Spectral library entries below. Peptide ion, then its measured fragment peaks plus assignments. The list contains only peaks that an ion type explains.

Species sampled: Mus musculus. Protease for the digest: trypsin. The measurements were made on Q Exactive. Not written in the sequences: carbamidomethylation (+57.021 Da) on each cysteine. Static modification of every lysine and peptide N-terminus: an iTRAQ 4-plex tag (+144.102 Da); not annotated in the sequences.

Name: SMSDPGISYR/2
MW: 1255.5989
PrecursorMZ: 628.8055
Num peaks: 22
136.076 6 imm. Y
145.108 11 cleaved tag
155.082 4 int. PG
158.093 4 y1-NH3
175.119 22 y1
204.145 5 a1
232.141 8 b1
268.165 3 int. PGI
321.155 2 y2-NH3
355.198 3 int. PGIS
363.182 3 b2
408.187 3 y3-NH3
425.214 3 y3
432.203 4 b3-H2O
450.214 4 b3
547.231 4 b4-H2O
565.241 28 b4
674.363 4 y6-H2O
675.346 7 y6-NH3
692.372 100 y6
719.316 6 b6
1025.473 4 y9
Estimated confidence: very strong, 99%